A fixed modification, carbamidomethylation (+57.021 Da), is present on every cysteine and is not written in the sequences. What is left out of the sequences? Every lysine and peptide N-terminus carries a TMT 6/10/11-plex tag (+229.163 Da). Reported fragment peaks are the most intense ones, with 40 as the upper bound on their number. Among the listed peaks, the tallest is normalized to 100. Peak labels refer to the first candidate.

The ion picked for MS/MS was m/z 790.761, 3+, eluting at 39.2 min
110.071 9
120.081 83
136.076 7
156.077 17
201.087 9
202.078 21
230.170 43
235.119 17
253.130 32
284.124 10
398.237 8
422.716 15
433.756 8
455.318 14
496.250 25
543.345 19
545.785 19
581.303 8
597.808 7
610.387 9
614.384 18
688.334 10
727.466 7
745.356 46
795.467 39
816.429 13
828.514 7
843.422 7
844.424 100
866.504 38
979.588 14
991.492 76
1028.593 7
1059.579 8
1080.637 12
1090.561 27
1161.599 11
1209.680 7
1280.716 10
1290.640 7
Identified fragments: 110.071 is immonium H; 120.081 is immonium F; 156.077 is y1; 201.087 is internal-AE; 230.170 is whole tag; 235.119 is y2-H2O; 253.130 is y2; 398.237 is y5 2+; 433.756 is y6 2+; 455.318 is internal-KP; 543.345 is internal-GQK; 610.387 is y3; 614.384 is internal-AGQK; 688.334 is b4; 745.356 is b5; 795.467 is y5; 816.429 is a6; 844.424 is b6; 866.504 is y6; 979.588 is y7; 991.492 is b7; 1059.579 is b16 2+; 1080.637 is y8; 1090.561 is b8; 1161.599 is b9; 1209.680 is y9; 1280.716 is y10; 1290.640 is b10
Possible peptides:
#1 AEEEGVFVAETLAGQKPH - 99%
Chemical formula: C100[13C]8H170N24[15N]2O33
Calculated monoisotopic mass: 2369.2633 Da
Explained intensity: 83%
Bond coverage: 13 of 17
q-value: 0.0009
Precursor neutral mass: 2369.261 Da
Termini: one end was not made by the enzyme

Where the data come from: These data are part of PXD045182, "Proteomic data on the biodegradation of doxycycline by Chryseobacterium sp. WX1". Material from Chryseobacterium sp. P567 was analysed. Experimental condition: strain: WX1; material: cells; time: 24 h; medium: doxycycline degradation medium. enzyme=trypsin. These are HCD spectra acquired on Orbitrap Exploris 480.